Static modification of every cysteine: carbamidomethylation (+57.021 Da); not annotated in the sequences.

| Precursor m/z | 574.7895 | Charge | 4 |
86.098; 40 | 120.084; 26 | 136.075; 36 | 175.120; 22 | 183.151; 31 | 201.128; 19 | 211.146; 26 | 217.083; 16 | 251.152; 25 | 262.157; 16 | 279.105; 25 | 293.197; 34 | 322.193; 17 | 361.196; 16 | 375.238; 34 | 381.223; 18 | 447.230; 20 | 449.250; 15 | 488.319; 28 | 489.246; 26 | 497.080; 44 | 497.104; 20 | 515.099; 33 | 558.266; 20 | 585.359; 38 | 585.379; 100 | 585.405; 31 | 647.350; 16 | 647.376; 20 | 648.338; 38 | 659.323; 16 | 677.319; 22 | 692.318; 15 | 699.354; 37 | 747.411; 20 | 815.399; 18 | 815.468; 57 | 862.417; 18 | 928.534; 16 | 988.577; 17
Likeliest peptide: YDPSLTFSENVDLTEPIISR
Certainty: 90%
Other possibilities: n/a
PTMs: none; Intensity explained: 37%; Cleavages seen: 7 of 19; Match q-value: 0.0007; Taxon: Homo sapiens
Fragment matches: 175.120 = y(1) | 262.157 = y(2) | 375.238 = y(3) | 488.319 = y(4) | 585.379 = y(5) | 815.468 = y(7) | 677.319 = b(6) | 558.266 = b(5)-H2O | 86.098 = L/I immonium | 120.084 = F immonium | 136.075 = Y immonium

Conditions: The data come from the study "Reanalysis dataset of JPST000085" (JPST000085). The sample derives from Homo sapiens. Conditions of this sample: strain: 585A1 induced pluripotent stem cell line; material: cells. The peptides result from digestion with trypsin. Which instrument? TripleTOF 5600.